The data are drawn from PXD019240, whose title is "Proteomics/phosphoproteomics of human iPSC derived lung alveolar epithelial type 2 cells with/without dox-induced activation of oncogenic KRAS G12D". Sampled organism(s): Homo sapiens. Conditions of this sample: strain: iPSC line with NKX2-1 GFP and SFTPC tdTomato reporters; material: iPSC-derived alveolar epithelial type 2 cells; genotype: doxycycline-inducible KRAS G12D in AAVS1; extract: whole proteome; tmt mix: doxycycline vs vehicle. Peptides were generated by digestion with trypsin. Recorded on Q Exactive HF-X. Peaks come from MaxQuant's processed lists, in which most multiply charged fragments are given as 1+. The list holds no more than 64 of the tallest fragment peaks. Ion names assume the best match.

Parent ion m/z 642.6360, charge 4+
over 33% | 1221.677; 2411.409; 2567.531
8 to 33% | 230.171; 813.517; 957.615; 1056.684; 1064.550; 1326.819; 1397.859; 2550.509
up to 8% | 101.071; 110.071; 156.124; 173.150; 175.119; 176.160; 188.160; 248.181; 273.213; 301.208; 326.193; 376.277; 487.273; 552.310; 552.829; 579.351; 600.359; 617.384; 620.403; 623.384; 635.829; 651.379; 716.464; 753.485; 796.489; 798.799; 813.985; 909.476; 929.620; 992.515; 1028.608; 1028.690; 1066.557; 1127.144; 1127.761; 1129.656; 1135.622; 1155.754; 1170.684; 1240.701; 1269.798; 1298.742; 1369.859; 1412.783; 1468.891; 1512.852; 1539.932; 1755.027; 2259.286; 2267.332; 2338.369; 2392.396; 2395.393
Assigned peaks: 175.119 [y1 +R], 716.464 [y4 +PSK(tmt)], 813.517 [y5 +P], 1028.608 [y7 +SQ], 1170.684 [y9 +AA], 1298.742 [y11 +GA], 1412.783 [y12 +N], 2267.332 [y18], 301.208 [b1 +(tmt)-A], 487.273 [b3 +GE], 600.359 [b4 +L], 957.615 [b5 +K(tmt)], 1056.684 [b6 +V], 1155.754 [b7 +V], 1269.798 [b8 +N], 1326.819 [b9 +G], 1397.859 [b10 +A], 1468.891 [b11 +A], 1539.932 [b12 +A], 813.985 [b13(2+) +S], 1755.027 [b14 +Q], 796.489 [y5-NH3], 273.213 [a1], 929.620 [a5], 1028.690 [a6], 1127.761 [a7], 1369.859 [a10], 2567.531 [parent], 101.071 [imm(Q)], 230.171 [whole tag]
Interpretation: (tmt)-AGELK(tmt)VVNGAAASQPPSK(tmt)R
Assignment confidence: almost certain, 99%
PTMs: a TMT 6/10/11-plex tag on the N-terminus, a TMT 6/10/11-plex tag on K5 and a TMT 6/10/11-plex tag on K18 | Chemical formula: C104[13C]12H198N29[15N]3O32 | Error: -0.6 ppm | Share of listed intensity explained: 48% | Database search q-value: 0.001 | Protein: Splicing factor 3B subunit 1 (SF3B1, O75533) | Protein positions: 178-196 | Measured neutral mass: 2566.515 Da